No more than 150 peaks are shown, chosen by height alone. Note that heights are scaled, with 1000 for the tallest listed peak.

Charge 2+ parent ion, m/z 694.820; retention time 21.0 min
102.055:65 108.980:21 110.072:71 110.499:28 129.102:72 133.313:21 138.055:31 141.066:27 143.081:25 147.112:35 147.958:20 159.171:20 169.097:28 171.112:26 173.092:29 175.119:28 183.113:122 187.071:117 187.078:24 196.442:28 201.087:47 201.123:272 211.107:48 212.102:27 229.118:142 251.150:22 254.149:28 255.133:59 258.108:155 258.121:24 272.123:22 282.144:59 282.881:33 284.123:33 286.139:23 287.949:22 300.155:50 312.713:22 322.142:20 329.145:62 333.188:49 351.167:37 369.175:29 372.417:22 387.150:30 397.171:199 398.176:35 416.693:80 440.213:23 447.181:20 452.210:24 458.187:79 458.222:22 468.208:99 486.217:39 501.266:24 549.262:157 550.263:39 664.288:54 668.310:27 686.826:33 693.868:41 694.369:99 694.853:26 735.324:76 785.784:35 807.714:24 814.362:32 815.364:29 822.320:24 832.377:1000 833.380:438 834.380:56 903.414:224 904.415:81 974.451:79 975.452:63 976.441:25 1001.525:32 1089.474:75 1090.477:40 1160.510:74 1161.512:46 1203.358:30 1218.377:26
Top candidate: EVADAAPADSEASR
Posterior probability: 0.99
Competing matches: none
Mods: none
Formula: C55H89N17O25
Theoretical neutral mass: 1387.6216 Da
Share of listed intensity explained: 74%
Observed mass: 1387.625 Da
Residues whose order the peaks leave open: E1-V2, S10-E11, A12-S13
Assignments:
  102.055 a1
  143.081 int. AA
  169.097 int. AP
  171.112 int. VA
  173.092 int. EA-CO
  175.119 y1
  187.071 int. AD
  201.087 int. EA
  201.123 a2
  211.107 b2-H2O
  229.118 b2
  258.108 int. ADA
  282.144 b3-H2O
  284.123 int. PAD
  286.139 int. VAD
  300.155 b3
  329.145 int. ADAA
  333.188 y3
  397.171 b4-H2O
  398.176 b4-H2O isotope
  416.693 y8 2+
  452.210 y9 2+
  458.222 a5
  468.208 b5-H2O
  486.217 b5
  549.262 y5
  550.263 y5 isotope
  664.288 y6
  735.324 y7
  814.362 y8-H2O
  815.364 y8-H2O isotope
  832.377 y8
  833.380 y8 isotope
  834.380 y8 2nd isotope
  903.414 y9
  904.415 y9 isotope
  974.451 y10
  975.452 y10 isotope
  1089.474 y11
  1090.477 y11 isotope
  1160.510 y12
  1161.512 y12 isotope

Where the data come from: Taxonomy: Sparus aurata. Skin mucus diluted, solubilised with DTT/EDTA buffer, cleaned up with a 2D clean-up kit, SP3 preparation, trypsin/LysC digestion; nanoLC C18 (50 cm) on Q Exactive, positive DDA top-10 HCD. Recorded for this sample: material: skin mucus; treatment: hypoxia. Proteins were subjected to digestion with trypsin. The measurements were made on Q Exactive.